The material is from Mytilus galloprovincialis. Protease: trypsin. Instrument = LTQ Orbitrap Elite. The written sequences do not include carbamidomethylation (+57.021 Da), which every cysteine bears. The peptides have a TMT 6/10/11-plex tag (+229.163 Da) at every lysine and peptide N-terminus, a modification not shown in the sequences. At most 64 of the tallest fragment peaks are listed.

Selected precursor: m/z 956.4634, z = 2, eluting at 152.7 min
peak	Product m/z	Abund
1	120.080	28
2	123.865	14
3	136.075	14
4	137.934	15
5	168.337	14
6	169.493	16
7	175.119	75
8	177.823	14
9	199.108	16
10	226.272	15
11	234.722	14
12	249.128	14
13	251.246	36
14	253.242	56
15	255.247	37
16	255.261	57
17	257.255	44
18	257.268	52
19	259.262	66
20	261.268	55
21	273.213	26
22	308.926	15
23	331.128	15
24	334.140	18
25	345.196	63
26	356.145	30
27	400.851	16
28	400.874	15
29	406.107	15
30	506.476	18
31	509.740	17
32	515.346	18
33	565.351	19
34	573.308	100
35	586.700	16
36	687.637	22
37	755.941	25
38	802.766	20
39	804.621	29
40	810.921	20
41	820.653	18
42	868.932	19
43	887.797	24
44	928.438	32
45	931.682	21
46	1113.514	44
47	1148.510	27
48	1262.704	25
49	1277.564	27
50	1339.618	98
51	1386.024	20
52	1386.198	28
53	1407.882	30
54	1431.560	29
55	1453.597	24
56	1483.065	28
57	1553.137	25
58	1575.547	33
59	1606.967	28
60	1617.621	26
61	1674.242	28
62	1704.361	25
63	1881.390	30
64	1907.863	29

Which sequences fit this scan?
DLDPEEYGEFLAER
How sure: near certain, 99%
Other contenders: none found

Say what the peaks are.
573.308 (b3) | 1339.618 (y11) | 175.119 (y1) | 345.196 (b1) | 1113.514 (y9) | 928.438 (b6) | 356.145 (int(PEE)) | 120.080 (F immonium) | 1148.510 (b8) | 1277.564 (b9) | 334.140 (int(GEF)) | 136.075 (Y immonium)

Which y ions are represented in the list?
y1, y9 and y11.

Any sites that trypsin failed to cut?
No site was missed.

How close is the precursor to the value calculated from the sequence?
That is an error of +1.1 ppm, since the calculated m/z is 956.4623.